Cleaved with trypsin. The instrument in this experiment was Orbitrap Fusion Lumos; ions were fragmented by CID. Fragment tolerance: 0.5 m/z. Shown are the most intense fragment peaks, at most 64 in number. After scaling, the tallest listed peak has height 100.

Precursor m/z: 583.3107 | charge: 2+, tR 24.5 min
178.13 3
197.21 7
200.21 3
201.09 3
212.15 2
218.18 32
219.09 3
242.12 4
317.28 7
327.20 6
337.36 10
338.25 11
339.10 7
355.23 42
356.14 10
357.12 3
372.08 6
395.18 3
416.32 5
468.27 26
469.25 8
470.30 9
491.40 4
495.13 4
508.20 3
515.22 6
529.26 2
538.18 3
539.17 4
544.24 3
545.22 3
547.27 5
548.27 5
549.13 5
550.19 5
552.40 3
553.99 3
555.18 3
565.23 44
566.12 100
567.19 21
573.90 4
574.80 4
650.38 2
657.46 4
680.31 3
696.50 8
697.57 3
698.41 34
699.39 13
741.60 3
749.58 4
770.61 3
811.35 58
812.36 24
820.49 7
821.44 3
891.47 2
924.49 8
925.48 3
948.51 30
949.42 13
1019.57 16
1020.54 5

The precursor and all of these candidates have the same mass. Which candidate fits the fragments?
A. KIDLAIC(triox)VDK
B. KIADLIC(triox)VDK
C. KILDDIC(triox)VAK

Choice C, KILDDIC(triox)VAK.

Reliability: high, 90%
What each peak is: 200.21 y2-H2O | 218.18 y2 | 317.28 y3 | 337.36 b3-H2O | 338.25 b3-NH3 | 355.23 b3 | 356.14 b3 isotope | 468.27 y4 | 469.25 y4 isotope | 470.30 b4 | 696.50 y6 | 697.57 y6 isotope | 698.41 b6 | 699.39 b6 isotope | 811.35 y7 | 812.36 y7 isotope | 924.49 y8 | 925.48 y8 isotope | 948.51 b8 | 949.42 b8 isotope | 1019.57 b9